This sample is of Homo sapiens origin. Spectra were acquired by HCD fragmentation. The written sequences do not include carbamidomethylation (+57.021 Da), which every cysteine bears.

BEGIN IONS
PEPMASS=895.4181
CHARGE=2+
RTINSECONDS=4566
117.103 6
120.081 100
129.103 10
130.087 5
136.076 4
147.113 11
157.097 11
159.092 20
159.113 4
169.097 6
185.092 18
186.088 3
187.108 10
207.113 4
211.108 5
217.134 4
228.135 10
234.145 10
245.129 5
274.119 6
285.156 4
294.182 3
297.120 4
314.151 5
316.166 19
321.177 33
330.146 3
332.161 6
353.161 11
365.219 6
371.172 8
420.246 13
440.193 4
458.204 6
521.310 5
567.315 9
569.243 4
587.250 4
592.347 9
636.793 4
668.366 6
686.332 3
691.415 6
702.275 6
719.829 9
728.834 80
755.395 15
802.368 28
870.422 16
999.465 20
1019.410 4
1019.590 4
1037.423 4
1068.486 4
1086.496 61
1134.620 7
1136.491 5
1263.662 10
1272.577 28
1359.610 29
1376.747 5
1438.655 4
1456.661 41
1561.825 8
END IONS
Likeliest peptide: VSFPSWSEDSTFVSSK
Chance of being right: 99%
Other possibilities: none in contention
Mods: none
Formula: C81H116N18O28
Monoisotopic mass: 1788.8206 Da
Backbone bonds with an ion: 14 of 15
Neutral mass: 1788.822 Da
Stretches of unproven order: V1-S2
Fragment matches: 120.081 F immonium | 728.834 y13++ | 1086.496 y10 | 1456.661 y13 | 321.177 y3 | 1359.610 y12 | 802.368 y14++ | 1272.577 y11 | 159.092 W immonium | 999.465 y9 | 316.166 b3-H2O | 185.092 int PS | 870.422 y8 | 755.395 y7 | 420.246 y4 | 147.113 y1 | 157.097 int PS-CO | 353.161 int PSW-H2O | 234.145 y2 | 187.108 b2 | 129.103 y1-H2O | 567.315 y5 | 719.829 y13-H2O++ | 371.172 int PSW | 668.366 y6 | 702.275 int PSWSED | 274.119 int SW | 169.097 b2-H2O | 458.204 int PSWS | 332.161 int SFP | 314.151 int SFP-H2O | 245.129 int FP | 130.087 y1-NH3 | 636.793 y11++ | 587.250 int PSWSE | 159.113 a2 | 1068.486 y10-H2O | 1438.655 y13-H2O | 217.134 int FP-CO | 686.332 b6-H2O